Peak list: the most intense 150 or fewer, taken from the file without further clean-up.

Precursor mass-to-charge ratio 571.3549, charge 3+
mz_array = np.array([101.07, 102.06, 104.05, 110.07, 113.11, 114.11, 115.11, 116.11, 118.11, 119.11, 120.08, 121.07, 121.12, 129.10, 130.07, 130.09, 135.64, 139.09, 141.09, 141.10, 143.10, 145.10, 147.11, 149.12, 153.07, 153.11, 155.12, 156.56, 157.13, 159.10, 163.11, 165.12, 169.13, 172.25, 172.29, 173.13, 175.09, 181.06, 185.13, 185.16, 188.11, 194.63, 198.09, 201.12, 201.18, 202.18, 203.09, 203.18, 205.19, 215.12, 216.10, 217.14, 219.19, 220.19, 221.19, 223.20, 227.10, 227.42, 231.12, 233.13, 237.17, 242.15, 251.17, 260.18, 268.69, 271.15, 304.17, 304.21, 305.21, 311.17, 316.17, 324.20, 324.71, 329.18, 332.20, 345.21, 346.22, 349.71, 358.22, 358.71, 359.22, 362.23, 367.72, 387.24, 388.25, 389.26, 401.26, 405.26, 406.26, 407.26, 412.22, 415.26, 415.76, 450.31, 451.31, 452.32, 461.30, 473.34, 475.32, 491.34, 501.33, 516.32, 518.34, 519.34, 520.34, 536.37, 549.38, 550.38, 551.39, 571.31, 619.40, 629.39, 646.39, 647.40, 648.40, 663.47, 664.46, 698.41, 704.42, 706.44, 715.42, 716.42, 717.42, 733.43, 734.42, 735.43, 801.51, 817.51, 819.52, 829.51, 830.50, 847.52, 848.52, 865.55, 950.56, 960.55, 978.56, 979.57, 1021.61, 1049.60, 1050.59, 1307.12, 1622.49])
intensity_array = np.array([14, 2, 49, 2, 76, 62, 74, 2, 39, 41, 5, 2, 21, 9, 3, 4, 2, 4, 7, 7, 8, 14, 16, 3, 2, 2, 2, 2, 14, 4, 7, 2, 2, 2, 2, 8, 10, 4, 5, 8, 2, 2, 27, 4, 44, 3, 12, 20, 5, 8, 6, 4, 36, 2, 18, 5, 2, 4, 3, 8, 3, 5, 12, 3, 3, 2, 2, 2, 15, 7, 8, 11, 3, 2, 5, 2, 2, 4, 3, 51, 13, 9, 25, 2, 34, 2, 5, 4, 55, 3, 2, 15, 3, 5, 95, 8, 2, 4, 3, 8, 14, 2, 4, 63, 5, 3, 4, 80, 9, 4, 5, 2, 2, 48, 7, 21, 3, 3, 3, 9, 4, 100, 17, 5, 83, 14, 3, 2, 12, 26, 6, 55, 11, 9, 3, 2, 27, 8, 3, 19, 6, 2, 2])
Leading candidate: (+304.21)-TIQSIMAIVK(+304.21)
Assignment confidence: high
Not ruled out: -
PTMs: an iTRAQ 8-plex tag on the N-terminus and an iTRAQ 8-plex tag on K10
Chemical formula: C63[13C]14H138N18[15N]2O20S
Monoisotopic mass: 1711.0527 Da
Bond coverage: 9 of 9
Measured neutral mass: 1711.043 Da
Cleavage: one end was not made by the enzyme
Fragment ions: b(4)-H2O = 716.42 | y(1) = 451.31 | b(4) = 734.42 | y(2) = 550.38 | tag reporter = 113.11 | tag reporter = 115.11 | b(2) = 519.34 | tag reporter = 114.11 | b(5) = 847.52 | b(1) = 406.26 | immonium M = 104.05 | b(3) = 647.40 | tag reporter = 119.11 | tag reporter = 118.11 | b(6) = 978.56 | internal QS-H2O = 198.09 | b(5)-H2O = 829.51 | tag reporter = 121.12 | y(3) = 663.47 | b(7) = 1049.60 | b(4)-H2O M+1 = 717.42 | tag ion = 305.21 | b(2)-H2O = 501.33 | immonium Q = 101.07 | internal AI-CO = 157.13 | b(4) M+1 = 735.43 | a(5) = 819.52 | internal MA = 203.09 | b(5) M+1 = 848.52 | internal MA-CO = 175.09 | y(5) = 865.55 | y(2) M+1 = 551.39 | a(4) = 706.44 | internal SI-CO = 173.13 | a(2) = 491.34 | y(1) M+1 = 452.32 | b(6) M+1 = 979.57 | internal IMA = 316.17 | b(3) M+1 = 648.40 | b(5)-H2O M+1 = 830.50 | b(7) M+1 = 1050.59 | internal QS = 216.10 | b(2) M+1 = 520.34 | internal AI = 185.13 | internal IQ = 242.15 | a(3) = 619.40 | internal SI = 201.12 | y(3) M+1 = 664.46 | a(6) = 950.56 | b(1) M+1 = 407.26 | tag reporter = 116.11 | internal IQS = 329.18 | b(6)-H2O = 960.55 | b(3)-H2O = 629.39

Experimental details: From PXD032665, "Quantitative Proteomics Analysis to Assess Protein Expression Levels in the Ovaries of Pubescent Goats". The material is from Capra hircus. Recorded for this sample: strain: Anhui white goat; material: ovary; itraq mix: prepubertal and pubertal ovaries. Digestion of the proteins employed trypsin. Spectrometer: Q Exactive HF.